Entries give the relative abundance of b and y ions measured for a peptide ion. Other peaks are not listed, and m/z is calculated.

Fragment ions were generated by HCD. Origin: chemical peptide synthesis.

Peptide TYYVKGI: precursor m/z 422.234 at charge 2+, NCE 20
- 132.102:2 = y1
- 189.123:1 = y2
- 265.118:37 = b2
- 290.179:2 = y5^2+
- 317.218:19 = y3
- 356.687:1 = b6^2+
- 371.710:6 = y6^2+
- 416.287:14 = y4
- 428.182:3 = b3
- 527.250:1 = b4
- 579.350:100 = y5
- 655.345:1 = b5
- 712.366:1 = b6
- 742.413:7 = y6

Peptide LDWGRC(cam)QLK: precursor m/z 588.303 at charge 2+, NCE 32
- 147.113:34 = y1
- 229.118:11 = b2
- 260.197:11 = y2
- 381.208:2 = y6^2+
- 458.708:4 = b7^2+
- 474.248:100 = y7^2+
- 531.761:28 = y8^2+
- 548.286:4 = y4
- 628.320:3 = b5
- 704.387:2 = y5
- 761.409:21 = y6
- 788.351:4 = b6
- 916.409:23 = b7
- 947.488:19 = y7
- 1029.493:17 = b8
- 1062.515:11 = y8

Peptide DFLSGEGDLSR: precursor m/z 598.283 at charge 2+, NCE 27
- 175.119:2 = y1
- 262.151:3 = y2
- 263.103:67 = b2
- 367.177:1 = y7^2+
- 375.235:5 = y3
- 376.187:18 = b3
- 410.693:2 = y8^2+
- 463.219:7 = b4
- 467.235:12 = y9^2+
- 490.262:2 = y4
- 520.240:1 = b5
- 540.770:1 = y10^2+
- 547.283:18 = y5
- 649.283:1 = b6
- 676.326:8 = y6
- 706.304:1 = b7
- 733.348:44 = y7
- 820.380:100 = y8
- 933.464:29 = y9

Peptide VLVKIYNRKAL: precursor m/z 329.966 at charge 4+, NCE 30
- 132.102:11 = y1
- 203.139:7 = y2
- 213.160:13 = b2
- 331.234:5 = y3
- 368.901:5 = y9^3+
- 382.724:23 = y6^2+
- 406.596:4 = y10^3+
- 439.266:29 = y7^2+
- 487.335:3 = y4
- 503.314:72 = y8^2+
- 552.848:21 = y9^2+
- 601.378:21 = y5
- 764.441:100 = y6
- 877.525:58 = y7

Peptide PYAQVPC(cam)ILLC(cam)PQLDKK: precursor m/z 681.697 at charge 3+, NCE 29
- 147.113:20 = y1
- 261.123:40 = b2
- 275.208:28 = y2
- 332.160:25 = b3
- 364.719:9 = y6^2+
- 390.235:9 = y3
- 444.734:21 = y7^2+
- 460.219:39 = b4
- 501.276:10 = y8^2+
- 503.319:8 = y4
- 557.818:11 = y9^2+
- 559.287:84 = b5
- 614.360:5 = y10^2+
- 631.377:3 = y5
- 656.340:9 = b6
- 694.375:10 = y11^2+
- 728.430:100 = y6
- 742.902:85 = y12^2+
- 792.436:21 = y13^2+
- 816.371:44 = b7
- 888.461:61 = y7
- 891.984:29 = y15^2+
- 929.455:50 = b8
- 973.516:12 = y16^2+
- 1001.545:56 = y8
- 1042.539:21 = b9
- 1114.629:34 = y9
- 1155.623:9 = b10
- 1227.713:7 = y10
- 1484.796:14 = y12

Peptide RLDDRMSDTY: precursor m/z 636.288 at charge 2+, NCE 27
- 182.081:4 = y1
- 270.192:2 = b2
- 283.129:4 = y2
- 328.677:3 = b5^2+
- 385.219:22 = b3
- 394.198:1 = b6^2+
- 437.714:2 = b7^2+
- 495.227:100 = b8^2+
- 500.246:17 = b4
- 545.751:8 = b9^2+
- 616.228:1 = y5
- 656.347:1 = b5
- 772.329:16 = y6
- 887.356:18 = y7
- 989.447:1 = b8
- 1002.383:3 = y8
- 1115.467:4 = y9

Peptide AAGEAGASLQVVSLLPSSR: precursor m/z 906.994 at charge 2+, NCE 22
- 175.119:2 = y1
- 200.103:1 = b3
- 262.151:1 = y2
- 329.146:5 = b4
- 349.183:2 = y3
- 400.183:6 = b5
- 446.236:100 = y4
- 457.204:4 = b6
- 528.241:12 = b7
- 559.320:39 = y5
- 615.273:6 = b8
- 672.404:9 = y6
- 707.407:1 = y14^2+
- 728.357:7 = b9
- 742.925:4 = y15^2+
- 759.436:37 = y7
- 807.446:1 = y16^2+
- 835.957:6 = y17^2+
- 856.416:10 = b10
- 858.504:25 = y8
- 871.476:1 = y18^2+
- 955.484:17 = b11
- 957.573:16 = y9
- 1054.553:20 = b12
- 1085.631:24 = y10
- 1141.585:5 = b13
- 1198.715:12 = y11
- 1254.669:14 = b14
- 1285.747:23 = y12
- 1356.785:5 = y13
- 1367.753:41 = b15
- 1413.806:15 = y14
- 1484.843:6 = y15

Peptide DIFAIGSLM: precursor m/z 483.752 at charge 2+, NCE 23
- 150.058:44 = y1
- 229.118:41 = b2
- 263.142:2 = y2
- 617.329:8 = b6
- 704.361:4 = b7
- 738.385:100 = y7
- 817.445:10 = b8

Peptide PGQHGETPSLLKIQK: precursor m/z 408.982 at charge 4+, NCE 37
- 147.113:100 = y1
- 155.081:26 = b2
- 210.603:31 = b4^2+
- 239.114:29 = b5^2+
- 275.171:46 = y2
- 283.140:28 = b3
- 303.635:62 = b6^2+
- 354.159:89 = b7^2+
- 388.255:67 = y3
- 402.685:25 = b8^2+
- 420.199:26 = b4
- 446.201:48 = b9^2+
- 463.805:17 = y8^2+
- 516.350:59 = y4
- 606.263:33 = b6
- 629.434:43 = y5
- 707.311:54 = b7
- 829.551:16 = y7
- 891.396:17 = b9

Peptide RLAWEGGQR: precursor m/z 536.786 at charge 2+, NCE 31
- 175.119:69 = y1
- 270.192:12 = b2
- 341.230:18 = b3
- 360.199:4 = y3
- 417.220:93 = y4
- 527.309:34 = b4
- 546.263:15 = y5
- 656.352:100 = b5
- 713.373:29 = b6
- 732.342:22 = y6
- 770.394:36 = b7
- 803.379:61 = y7
- 898.453:56 = b8
- 916.464:89 = y8

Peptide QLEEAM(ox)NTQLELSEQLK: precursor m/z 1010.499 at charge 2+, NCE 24
- 147.113:13 = y1
- 242.150:29 = b2
- 260.197:22 = y2
- 371.193:25 = b3
- 388.255:32 = y3
- 500.235:19 = b4
- 517.298:35 = y4
- 571.272:23 = b5
- 604.330:100 = y5
- 717.414:70 = y6
- 718.308:6 = b6
- 725.366:5 = y12^2+
- 760.885:20 = y13^2+
- 825.406:5 = y14^2+
- 832.351:12 = b7
- 846.457:83 = y7
- 889.927:47 = y15^2+
- 933.398:15 = b8
- 959.541:51 = y8
- 1061.457:11 = b9
- 1087.599:43 = y9
- 1174.541:16 = b10
- 1188.647:32 = y10
- 1302.690:50 = y11
- 1416.667:14 = b12
- 1449.725:35 = y12
- 1503.700:4 = b13
- 1520.762:23 = y13
- 1649.805:6 = y14

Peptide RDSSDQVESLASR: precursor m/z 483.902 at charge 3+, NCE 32
- 175.119:16 = y1
- 223.640:2 = y4^2+
- 262.151:12 = y2
- 267.156:1 = y5^2+
- 272.135:1 = b2
- 281.117:2 = b5^2+
- 333.188:37 = y3
- 345.146:5 = b6^2+
- 359.167:4 = b3
- 394.680:2 = b7^2+
- 446.199:9 = b4
- 446.272:17 = y4
- 533.304:76 = y5
- 561.226:68 = b5
- 662.347:94 = y6
- 689.285:100 = b6
- 761.415:16 = y7
- 788.353:17 = b7
- 917.396:4 = b8